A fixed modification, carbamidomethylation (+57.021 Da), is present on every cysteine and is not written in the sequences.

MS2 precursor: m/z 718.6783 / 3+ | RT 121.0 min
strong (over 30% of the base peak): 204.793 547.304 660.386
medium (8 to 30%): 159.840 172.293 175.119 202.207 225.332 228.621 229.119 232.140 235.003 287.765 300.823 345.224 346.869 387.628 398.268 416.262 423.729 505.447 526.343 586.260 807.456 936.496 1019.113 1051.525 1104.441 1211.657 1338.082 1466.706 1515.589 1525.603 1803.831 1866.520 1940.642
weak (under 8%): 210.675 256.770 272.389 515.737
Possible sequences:
- DGNGFIEAGELDEFLMALGR [90%]
Monoisotopic mass: 2153.0099 Da
Share of listed intensity explained: 43%
Cleavages seen: 9 of 19
Order not shown by the fragments: D1-L11
Peak assignments: 175.119 is y1, 232.140 is y2, 345.224 is y3, 416.262 is y4, 547.304 is y5, 660.386 is y6, 807.456 is y7, 936.496 is y8, 1051.525 is y9, 586.260 is b6-H2O, 229.119 is int LD

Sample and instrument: Proteins were proteolysed with trypsin. The data come from Q Exactive.